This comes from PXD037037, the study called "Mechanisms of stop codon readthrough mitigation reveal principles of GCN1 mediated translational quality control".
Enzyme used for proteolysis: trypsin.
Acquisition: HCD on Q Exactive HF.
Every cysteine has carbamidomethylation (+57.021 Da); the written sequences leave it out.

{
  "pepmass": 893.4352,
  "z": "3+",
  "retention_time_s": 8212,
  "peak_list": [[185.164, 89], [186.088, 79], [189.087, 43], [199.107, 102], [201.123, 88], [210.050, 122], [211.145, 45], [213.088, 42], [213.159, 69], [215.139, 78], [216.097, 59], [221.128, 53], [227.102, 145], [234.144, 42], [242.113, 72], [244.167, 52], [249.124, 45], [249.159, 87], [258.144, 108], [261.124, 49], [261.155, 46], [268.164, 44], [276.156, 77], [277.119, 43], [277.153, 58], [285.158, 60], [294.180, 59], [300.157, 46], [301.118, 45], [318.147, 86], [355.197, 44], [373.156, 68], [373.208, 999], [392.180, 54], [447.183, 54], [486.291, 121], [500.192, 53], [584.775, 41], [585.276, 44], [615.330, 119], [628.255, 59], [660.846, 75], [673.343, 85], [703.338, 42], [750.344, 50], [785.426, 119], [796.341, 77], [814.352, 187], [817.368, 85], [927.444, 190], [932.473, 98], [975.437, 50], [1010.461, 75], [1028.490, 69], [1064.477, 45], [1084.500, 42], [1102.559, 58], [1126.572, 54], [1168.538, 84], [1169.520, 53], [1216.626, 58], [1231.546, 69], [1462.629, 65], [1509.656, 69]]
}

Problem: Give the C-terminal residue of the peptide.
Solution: That is lysine (K).

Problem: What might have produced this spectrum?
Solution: SQM[+15.9949]HQSVITGTFENGLM[+15.9949]GIEIPEK (confidence 99%)

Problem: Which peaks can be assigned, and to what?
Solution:
276.156	y2 +EK
373.208	y3 +P
486.291	y4 +I
615.330	y5 +E
785.426	y7 +GI
932.473	y8 +M[+15.9949]
1102.559	y10 +GL
1216.626	y11 +N
673.343	y12 2+ +E
216.097	b2 +SQ
500.192	b4 +M[+15.9949]H
628.255	b5 +Q
814.352	b7 +SV
927.444	b8 +I
1028.490	b9 +T
817.368	b15 2+
258.144	y2-H2O
355.197	y3-H2O
796.341	b7-H2O
1010.461	b9-H2O
1168.538	b11-H2O
1169.520	b11-NH3
584.775	b11-H2O 2+
585.276	b11-NH3 2+
185.164	int. VI-CO
199.107	int. PE-CO
211.145	int. IP
213.159	int. VI
215.139	int. IT
221.128	int. TF-CO
227.102	int. PE
249.124	int. TF
261.124	int. LM[+15.9949]
277.119	int. FE
285.158	int. NGL
300.157	int. GIE
318.147	int. GLM[+15.9949]